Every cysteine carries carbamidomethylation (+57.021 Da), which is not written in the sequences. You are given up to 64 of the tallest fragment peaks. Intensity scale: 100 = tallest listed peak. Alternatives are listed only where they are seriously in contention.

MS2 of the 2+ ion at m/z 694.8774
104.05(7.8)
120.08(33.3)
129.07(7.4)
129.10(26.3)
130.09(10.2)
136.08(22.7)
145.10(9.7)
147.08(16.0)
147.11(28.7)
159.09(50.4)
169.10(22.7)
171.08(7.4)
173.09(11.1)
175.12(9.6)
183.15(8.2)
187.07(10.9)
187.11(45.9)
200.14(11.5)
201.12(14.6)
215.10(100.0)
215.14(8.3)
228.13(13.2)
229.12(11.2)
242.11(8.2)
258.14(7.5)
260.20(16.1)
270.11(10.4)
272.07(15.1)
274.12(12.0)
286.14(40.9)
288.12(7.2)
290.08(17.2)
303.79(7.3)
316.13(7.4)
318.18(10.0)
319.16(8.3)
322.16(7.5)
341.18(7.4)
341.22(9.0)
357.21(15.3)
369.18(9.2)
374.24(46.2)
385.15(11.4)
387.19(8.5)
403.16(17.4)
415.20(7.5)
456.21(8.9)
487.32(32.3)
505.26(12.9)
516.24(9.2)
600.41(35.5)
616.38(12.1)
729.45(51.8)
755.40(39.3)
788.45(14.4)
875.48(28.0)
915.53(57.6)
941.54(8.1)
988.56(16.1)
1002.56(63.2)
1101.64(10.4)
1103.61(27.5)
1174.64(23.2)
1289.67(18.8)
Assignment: VDATSWELLNLK
Conf.: 0.99
Runners-up: n/a
PTMs: none; Chemical formula: C63H101N15O20; Calculated monoisotopic mass: 1387.7347 Da; Mass error: +4.0 ppm; Intensity explained: 68%; Bonds covered: 11 of 11; Order not shown by the fragments: none
Peak labels:
- y1, 147.11
- y2, 260.20
- y3, 374.24
- y4, 487.32
- y5, 600.41
- y6, 729.45
- y7, 915.53
- y8, 1002.56
- y9, 1103.61
- y10, 1174.64
- y11, 1289.67
- b2, 215.10
- b3, 286.14
- b4, 387.19
- y1-18, 129.10
- y1-17, 130.09
- y3-17, 357.21
- b4-18, 369.18
- b5-18, 456.21
- a2, 187.11
- a3, 258.14
- internal-AT-28, 145.10
- internal-AT, 173.09
- internal-DA, 187.07
- internal-LN-28, 200.14
- internal-LN, 228.13
- internal-DAT-18, 270.11
- internal-SW, 274.12
- internal-DAT, 288.12
- internal-WE, 316.13
- internal-LLN, 341.22
- internal-SWE-18, 385.15
- internal-SWE, 403.16
- internal-SWEL, 516.24
- imm. W, 159.09

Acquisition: Material from Actinia fragacea was analysed. Recorded for this sample: extract: SDT buffer protein extract, trypsin digest. Proteins were proteolysed with trypsin. For these measurements the instrument was Q Exactive HF and fragmentation was done by HCD.